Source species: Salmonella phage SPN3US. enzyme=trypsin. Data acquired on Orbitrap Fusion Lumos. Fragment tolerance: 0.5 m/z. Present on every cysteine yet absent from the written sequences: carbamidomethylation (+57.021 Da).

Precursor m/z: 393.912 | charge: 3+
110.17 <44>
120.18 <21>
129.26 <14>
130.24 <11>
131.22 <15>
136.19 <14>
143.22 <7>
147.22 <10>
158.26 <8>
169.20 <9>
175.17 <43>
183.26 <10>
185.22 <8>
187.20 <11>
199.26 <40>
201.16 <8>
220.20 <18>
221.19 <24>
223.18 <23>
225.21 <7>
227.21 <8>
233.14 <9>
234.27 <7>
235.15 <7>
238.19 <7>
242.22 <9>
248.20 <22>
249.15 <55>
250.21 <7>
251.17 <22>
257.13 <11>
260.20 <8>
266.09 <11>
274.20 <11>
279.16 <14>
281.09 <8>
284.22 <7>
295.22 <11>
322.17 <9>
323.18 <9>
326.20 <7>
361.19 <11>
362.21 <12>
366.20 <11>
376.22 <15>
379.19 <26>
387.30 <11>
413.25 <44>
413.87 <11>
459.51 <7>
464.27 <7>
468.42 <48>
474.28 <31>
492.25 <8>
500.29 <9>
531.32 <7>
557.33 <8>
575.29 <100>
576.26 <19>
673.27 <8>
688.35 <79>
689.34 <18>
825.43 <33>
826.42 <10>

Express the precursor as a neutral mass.
The expression (m/z − 1.00728) × 3 evaluates to 1178.714 Da.

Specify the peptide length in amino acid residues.
10 residues long.

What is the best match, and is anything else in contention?
1. LLQHITSLVR (prob. 0.99)

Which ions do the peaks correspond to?
175.17 y1, 274.20 y2, 387.30 y3, 474.28 y4, 575.29 y5, 688.35 y6, 825.43 y7, 413.25 y7++, 227.21 b2, 492.25 b4, 257.13 y2-NH3, 557.33 y5-H2O, 468.42 y8-H2O++, 199.26 a2, 464.27 a4, 110.17 H immonium, 576.26 y5 isotope, 689.34 y6 isotope, 826.42 y7 isotope

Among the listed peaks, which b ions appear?
b2 and b4.

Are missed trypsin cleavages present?
Zero missed sites.

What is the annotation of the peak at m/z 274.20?
At m/z 274.20 the ion is y2, which denotes the last 2 residues (VR), charge 1+.